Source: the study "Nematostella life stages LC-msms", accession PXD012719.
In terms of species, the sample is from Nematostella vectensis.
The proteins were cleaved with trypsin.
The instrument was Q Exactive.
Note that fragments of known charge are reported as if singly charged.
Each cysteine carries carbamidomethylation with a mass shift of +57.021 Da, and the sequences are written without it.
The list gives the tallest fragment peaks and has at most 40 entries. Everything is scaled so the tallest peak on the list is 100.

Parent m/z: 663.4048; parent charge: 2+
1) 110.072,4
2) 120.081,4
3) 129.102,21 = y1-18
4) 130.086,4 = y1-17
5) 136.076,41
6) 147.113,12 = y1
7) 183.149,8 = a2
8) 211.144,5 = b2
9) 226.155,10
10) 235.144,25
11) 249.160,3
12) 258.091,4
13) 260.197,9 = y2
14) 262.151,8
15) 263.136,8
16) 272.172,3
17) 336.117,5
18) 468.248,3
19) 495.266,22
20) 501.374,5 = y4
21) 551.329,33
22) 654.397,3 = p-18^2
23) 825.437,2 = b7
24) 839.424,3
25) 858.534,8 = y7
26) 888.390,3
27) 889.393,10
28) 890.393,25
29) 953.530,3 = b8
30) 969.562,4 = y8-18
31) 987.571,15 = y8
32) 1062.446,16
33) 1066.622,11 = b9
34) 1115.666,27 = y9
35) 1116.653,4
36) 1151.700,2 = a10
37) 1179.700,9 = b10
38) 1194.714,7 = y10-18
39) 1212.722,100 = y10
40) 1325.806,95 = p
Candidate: IPKEELDKILK
Certainty: 99%
Calculated monoisotopic mass: 1324.7966 Da
Error: -1.2 ppm
Share of listed intensity explained: 60%
Bond coverage: 8 of 10
From protein: FAS1 domain-containing protein (NEMVEDRAFT_v1g170371, A7SGF7)
Position in protein: 159-169
Organism: Nematostella vectensis
Measured neutral mass: 1324.795 Da
Order not shown by the fragments: E5-D7